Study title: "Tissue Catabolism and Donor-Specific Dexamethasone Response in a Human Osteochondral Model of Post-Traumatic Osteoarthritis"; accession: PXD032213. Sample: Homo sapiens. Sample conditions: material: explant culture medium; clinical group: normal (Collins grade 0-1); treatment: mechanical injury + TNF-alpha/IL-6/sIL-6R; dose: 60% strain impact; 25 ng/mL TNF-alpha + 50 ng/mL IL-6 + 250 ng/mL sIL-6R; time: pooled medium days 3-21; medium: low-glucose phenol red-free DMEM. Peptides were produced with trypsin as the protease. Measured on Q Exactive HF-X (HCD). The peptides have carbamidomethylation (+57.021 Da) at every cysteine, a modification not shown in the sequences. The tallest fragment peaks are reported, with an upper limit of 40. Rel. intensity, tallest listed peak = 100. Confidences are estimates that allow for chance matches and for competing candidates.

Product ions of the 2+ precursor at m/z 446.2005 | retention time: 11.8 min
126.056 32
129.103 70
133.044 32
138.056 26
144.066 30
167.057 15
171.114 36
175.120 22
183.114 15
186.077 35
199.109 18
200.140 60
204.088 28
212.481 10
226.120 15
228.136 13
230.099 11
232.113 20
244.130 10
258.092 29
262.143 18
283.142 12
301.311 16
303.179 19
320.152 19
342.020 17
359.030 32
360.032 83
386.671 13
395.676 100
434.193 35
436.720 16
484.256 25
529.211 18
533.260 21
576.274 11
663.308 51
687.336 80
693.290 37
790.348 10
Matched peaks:
| m/z | ion |
|---|---|
| 133.044 | Imm-C(cam) |
| 171.114 | a2 |
| 199.109 | b2 |
| 244.130 | y2-H2O |
| 262.143 | y2 |
| 386.671 | y7-H2O 2+ |
| 395.676 | y7 2+ |
| 434.193 | y4 |
| 529.211 | internal PCVGD |
| 533.260 | y5 |
| 693.290 | y6 |
| 790.348 | y7 |
What it could be:
1. TPCVGDKD (99%)
Mods: only the fixed ones | Elemental formula: C35H58N10O15S | Theoretical neutral mass: 890.3804 Da | Precursor mass error: +6.8 ppm | Protein match: Aggrecan core protein (ACAN, P16112) | Residues: 543-550 | Protein's organism: Homo sapiens | Measured neutral mass: 890.386 Da